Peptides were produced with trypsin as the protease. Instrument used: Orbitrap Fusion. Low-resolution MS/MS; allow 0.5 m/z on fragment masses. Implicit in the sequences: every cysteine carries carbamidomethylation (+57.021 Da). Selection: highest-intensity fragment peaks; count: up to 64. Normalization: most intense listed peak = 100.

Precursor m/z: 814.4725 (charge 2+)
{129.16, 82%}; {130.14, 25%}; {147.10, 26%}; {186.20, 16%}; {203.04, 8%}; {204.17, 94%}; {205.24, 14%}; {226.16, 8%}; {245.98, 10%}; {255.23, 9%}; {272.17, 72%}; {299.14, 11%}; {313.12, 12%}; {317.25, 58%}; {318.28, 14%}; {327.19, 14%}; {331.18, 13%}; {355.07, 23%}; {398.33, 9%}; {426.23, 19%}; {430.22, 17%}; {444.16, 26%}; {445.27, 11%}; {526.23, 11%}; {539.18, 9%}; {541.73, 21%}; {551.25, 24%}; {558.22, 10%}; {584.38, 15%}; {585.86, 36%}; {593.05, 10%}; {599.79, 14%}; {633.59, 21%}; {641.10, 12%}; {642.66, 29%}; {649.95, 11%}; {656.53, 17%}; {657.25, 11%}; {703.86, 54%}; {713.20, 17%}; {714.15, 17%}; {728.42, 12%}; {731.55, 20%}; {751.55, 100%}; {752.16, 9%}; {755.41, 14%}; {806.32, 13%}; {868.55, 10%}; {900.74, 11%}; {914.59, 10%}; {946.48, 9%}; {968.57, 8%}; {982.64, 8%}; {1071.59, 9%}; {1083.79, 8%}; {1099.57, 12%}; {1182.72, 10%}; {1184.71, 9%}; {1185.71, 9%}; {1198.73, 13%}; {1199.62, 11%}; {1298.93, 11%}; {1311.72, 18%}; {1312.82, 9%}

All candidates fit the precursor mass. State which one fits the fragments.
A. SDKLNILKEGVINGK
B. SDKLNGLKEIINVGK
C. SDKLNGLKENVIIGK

Candidate C. Matched b and y ion counts: 11 for A, 11 for B and 18 for C.

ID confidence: very high
What each peak is:
ion	m/z
y2	204.17
y1-H2O	129.16
y3	317.25
y1	147.10
b4	444.16
b4-H2O	426.23
b12	1311.72
y4	430.22
b12^2	656.53
y2-H2O	186.20
y7-NH3	755.41
b11	1198.73
b3	331.18
b7	728.42
b3-H2O	313.12
b10	1099.57
b11 iso1	1199.62
y3-H2O	299.14
y11^2	593.05
b5	558.22
y11	1184.71
b12 iso1	1312.82
a10	1071.59
b2	203.04
b9-NH3	968.57